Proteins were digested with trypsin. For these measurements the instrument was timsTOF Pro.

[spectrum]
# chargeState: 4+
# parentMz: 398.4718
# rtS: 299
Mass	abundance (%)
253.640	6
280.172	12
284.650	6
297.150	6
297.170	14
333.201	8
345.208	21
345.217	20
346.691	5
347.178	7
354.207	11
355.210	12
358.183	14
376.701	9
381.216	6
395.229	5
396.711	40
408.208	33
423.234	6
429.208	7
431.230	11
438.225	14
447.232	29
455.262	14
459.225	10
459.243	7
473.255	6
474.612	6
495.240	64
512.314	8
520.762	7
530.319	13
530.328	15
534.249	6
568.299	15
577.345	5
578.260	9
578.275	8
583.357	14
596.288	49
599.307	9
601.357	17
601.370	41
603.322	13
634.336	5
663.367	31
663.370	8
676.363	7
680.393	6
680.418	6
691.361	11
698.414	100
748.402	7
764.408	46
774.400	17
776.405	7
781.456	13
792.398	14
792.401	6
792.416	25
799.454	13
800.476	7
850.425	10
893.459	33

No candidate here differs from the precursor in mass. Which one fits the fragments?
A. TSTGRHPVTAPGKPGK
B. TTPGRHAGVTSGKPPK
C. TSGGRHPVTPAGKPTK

The answer is TSGGRHPVTPAGKPTK, option C. Matching b and y ions: 1 for A, 0 for B and 12 for C.

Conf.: secure, 99%
What each peak is: 345.217 [y3 +PTK]; 530.328 [y5 +GK]; 601.370 [y6 +A]; 698.414 [y7 +P]; 799.454 [y8 +T]; 459.225 [b5]; 596.288 [b6 +H]; 347.178 [b7(2+) +P]; 792.416 [b8 +V]; 396.711 [b8(2+)]; 893.459 [b9 +T]; 447.232 [b9(2+)]; 512.314 [y5-H2O]; 583.357 [y6-H2O]; 680.418 [y7-H2O]; 781.456 [y8-H2O]; 578.275 [b6-H2O]; 774.400 [b8-H2O]; 438.225 [b9-H2O(2+)]; 663.367 [b14-H2O(2+)]; 358.183 [internal SGGR]; 395.229 [internal PVTP]; 408.208 [internal GGRH]